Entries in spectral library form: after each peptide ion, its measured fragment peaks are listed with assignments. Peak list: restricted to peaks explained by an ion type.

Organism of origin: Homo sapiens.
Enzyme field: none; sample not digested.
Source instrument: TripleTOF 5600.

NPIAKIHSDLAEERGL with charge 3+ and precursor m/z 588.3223
[1648.92, 100.0] <y15>
[1551.86, 23.0] <y14>
[1533.83, 19.9] <y14-18>
[1367.75, 23.2] <y12>
[1239.65, 22.2] <y11>
[1221.63, 12.9] <y11-18>
[1126.55, 18.0] <y10>
[989.49, 41.2] <y9>
[959.51, 17.9] <b9-17>
[902.45, 13.5] <y8>
[787.43, 32.2] <y7>
[719.88, 34.5] <y13^2>
[674.35, 52.1] <y6>
[603.30, 48.7] <y5>
[582.64, 23.7] <parent-17^3>
[474.27, 38.9] <y4>
[325.19, 27.1] <b3>
[308.17, 15.3] <b3-17>
P(correct): 99%